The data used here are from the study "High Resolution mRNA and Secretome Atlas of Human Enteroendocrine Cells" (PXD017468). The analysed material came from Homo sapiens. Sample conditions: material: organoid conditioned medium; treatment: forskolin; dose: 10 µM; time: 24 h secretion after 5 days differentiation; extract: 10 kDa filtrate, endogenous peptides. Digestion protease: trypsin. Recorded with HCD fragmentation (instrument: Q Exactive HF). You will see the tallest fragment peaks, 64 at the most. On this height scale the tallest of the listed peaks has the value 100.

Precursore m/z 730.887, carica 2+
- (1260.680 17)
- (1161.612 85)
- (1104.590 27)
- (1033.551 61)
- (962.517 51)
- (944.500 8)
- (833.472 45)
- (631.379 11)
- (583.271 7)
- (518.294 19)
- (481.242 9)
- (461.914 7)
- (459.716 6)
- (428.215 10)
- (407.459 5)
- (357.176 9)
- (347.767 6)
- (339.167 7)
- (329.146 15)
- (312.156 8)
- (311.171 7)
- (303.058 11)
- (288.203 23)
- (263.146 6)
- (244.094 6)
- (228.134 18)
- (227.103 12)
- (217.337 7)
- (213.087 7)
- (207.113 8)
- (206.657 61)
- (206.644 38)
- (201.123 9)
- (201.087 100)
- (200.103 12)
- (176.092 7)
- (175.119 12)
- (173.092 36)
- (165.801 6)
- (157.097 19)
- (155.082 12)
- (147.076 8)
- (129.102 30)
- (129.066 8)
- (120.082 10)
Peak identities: [(175.119, "y(1)+ +R"), (288.203, "y(2)+ +L"), (518.294, "y(4)+ +TE"), (631.379, "y(5)+ +L"), (833.472, "y(7)+ +TT"), (962.517, "y(8)+ +E"), (1033.551, "y(9)+ +A"), (1104.590, "y(10)+ +A"), (1161.612, "y(11)+ +G"), (1260.680, "y(12)+ +V"), (201.087, "b(2)+ +AE"), (357.176, "b(4)+ +VG"), (428.215, "b(5)+ +A"), (944.500, "y(8)-H2O+"), (339.167, "b(4)-H2O+"), (481.242, "b(6)-H2O+"), (173.092, "a(2)+"), (129.066, "internal GA"), (129.102, "internal VG-CO"), (157.097, "internal VG"), (200.103, "internal GAA"), (228.134, "internal VGA"), (329.146, "internal GAAE")]
Best match: AEVGAAETTLTELR
Reliability: high
Other contenders: none close
Mods: none
Formula: C61H105N17O24
Calculated mass: 1459.7518 Da
Bonds covered: 10 of 13
From protein: Keratin, type I cytoskeletal 18 (KRT18, P05783)
Neutral mass: 1459.759 Da
Peptide ends: one end was not made by the enzyme
Order not shown by the fragments: A1-E2, T11-E12